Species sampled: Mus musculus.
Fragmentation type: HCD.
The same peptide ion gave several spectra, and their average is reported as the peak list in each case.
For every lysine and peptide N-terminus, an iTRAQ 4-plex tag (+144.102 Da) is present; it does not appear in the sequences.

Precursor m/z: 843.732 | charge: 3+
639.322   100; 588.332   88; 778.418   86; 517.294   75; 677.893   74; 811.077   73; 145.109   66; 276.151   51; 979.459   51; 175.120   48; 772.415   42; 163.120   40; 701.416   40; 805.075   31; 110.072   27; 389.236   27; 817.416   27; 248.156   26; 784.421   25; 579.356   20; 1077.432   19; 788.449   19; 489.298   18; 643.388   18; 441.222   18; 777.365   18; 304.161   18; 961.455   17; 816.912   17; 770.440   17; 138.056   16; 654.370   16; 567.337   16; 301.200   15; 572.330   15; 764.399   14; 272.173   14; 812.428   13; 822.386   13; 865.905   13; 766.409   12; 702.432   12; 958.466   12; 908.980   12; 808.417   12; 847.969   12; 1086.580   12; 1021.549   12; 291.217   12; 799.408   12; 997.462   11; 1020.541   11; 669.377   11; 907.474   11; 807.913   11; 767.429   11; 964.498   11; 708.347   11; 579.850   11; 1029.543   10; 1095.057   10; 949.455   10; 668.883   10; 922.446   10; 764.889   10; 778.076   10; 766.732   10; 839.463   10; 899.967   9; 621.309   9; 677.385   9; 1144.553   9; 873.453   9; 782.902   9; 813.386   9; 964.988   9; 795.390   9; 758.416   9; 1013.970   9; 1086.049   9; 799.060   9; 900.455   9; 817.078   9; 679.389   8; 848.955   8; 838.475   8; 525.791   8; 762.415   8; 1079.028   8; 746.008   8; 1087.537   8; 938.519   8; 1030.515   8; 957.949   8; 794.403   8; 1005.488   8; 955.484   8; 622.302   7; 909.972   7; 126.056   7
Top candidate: MLQAISPKQS[Phospho]PSSS[Phospho]PTHER - 90% / MLQAISPKQS[Phospho]PS[Phospho]SSPTHER - 5%
PTMs: phosphorylation on S10 and phosphorylation on S14 | Chemical formula: C95[13C]6H171N29[15N]2O38P2S | Explained intensity: 51% | Bond coverage: 13 of 18 | Source protein: Choline-phosphate cytidylyltransferase A (Pcyt1a, P49586) | Protein positions: 310-328 | Organism: Mus musculus | Residues the ladder does not order: P7-K8, P11-S14, P15-T16
Assigned peaks under the best match:
110.072,imm H
145.109,cleaved tag
175.120,y1+
248.156,a1+
276.151,b1+
304.161,y2+
389.236,b2+
441.222,y3+
489.298,a3+
517.294,b3+
579.356,b8++
579.850,b8++ M+1
588.332,b4+
621.309,y5-H2O+
622.302,y5-NH3+
639.322,y5+
643.388,b9++
677.893,b10-H3PO4++
701.416,b5+
708.347,y6-H3PO4+
766.409,b11-H2O++
770.440,b6-H2O+
788.449,b6+
811.077,precursor-H3PO4+++
822.386,y13-H3PO4++
865.905,y14-H3PO4++
922.446,y15-H3PO4++
979.459,y9-H3PO4+
1077.432,y9+